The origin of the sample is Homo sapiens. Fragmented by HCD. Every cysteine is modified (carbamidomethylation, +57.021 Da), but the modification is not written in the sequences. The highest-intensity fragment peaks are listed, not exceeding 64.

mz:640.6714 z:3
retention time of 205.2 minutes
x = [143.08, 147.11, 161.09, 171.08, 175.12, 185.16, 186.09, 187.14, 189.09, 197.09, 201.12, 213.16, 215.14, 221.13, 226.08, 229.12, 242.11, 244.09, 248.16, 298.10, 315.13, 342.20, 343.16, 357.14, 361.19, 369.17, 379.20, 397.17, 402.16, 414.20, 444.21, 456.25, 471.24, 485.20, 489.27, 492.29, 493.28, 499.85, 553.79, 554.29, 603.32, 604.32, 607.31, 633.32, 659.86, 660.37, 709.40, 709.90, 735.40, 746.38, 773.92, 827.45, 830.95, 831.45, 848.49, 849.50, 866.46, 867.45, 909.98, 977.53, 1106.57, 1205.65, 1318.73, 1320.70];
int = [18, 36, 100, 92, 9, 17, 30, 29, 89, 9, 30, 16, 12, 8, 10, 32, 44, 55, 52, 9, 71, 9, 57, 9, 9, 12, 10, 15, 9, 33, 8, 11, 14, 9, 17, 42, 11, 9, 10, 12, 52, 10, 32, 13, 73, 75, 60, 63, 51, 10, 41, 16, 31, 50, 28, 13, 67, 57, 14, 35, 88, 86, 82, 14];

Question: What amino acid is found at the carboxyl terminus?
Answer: Lysine [K].

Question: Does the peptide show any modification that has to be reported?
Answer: Nope.

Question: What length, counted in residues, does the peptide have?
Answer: 17 residues in total.

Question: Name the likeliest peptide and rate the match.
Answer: {"TSANEVIVEEIKDLMTK": 0.99}

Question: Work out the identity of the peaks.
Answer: {"161.09": "a2", "171.08": "b2-H2O", "189.09": "b2", "1106.57": "y9", "1205.65": "y10", "1318.73": "y11", "660.37": "y11²⁺+i", "659.86": "y11²⁺", "315.13": "internal ANE", "866.46": "y15²⁺", "709.90": "y12²⁺+i", "709.40": "y12²⁺", "343.16": "internal NEV", "244.09": "internal NE", "248.16": "y2", "603.32": "y10²⁺", "735.40": "y6", "831.45": "y14²⁺+i", "242.11": "b3-H2O", "492.29": "y4", "773.92": "y13²⁺", "147.11": "y1", "977.53": "y8", "414.20": "internal ANEV", "229.12": "internal EV", "607.31": "y5", "830.95": "y14²⁺", "201.12": "internal EV-CO", "186.09": "internal AN", "848.49": "y7", "185.16": "internal VI-CO", "489.27": "y8²⁺", "213.16": "internal VI", "471.24": "internal IVEE", "909.98": "y16²⁺", "456.25": "internal NEVI", "553.79": "y9²⁺", "379.20": "y3", "226.08": "internal NE-H2O", "402.16": "internal SANE", "342.20": "internal EVI", "485.20": "b5-H2O", "361.19": "y3-H2O", "357.14": "b4-NH3"}

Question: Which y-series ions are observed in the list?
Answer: y1, y2, y3, y4, y5, y6, y7, y8, y9, y10, y11, y12, y13, y14, y15 and y16.

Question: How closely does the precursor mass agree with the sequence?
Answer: Calculated m/z 640.6713 implies an error of +0.1 ppm.

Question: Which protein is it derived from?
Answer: General transcription factor IIH subunit 3 (GTF2H3, Q13889), residues 105 to 121.

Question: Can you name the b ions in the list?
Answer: b2.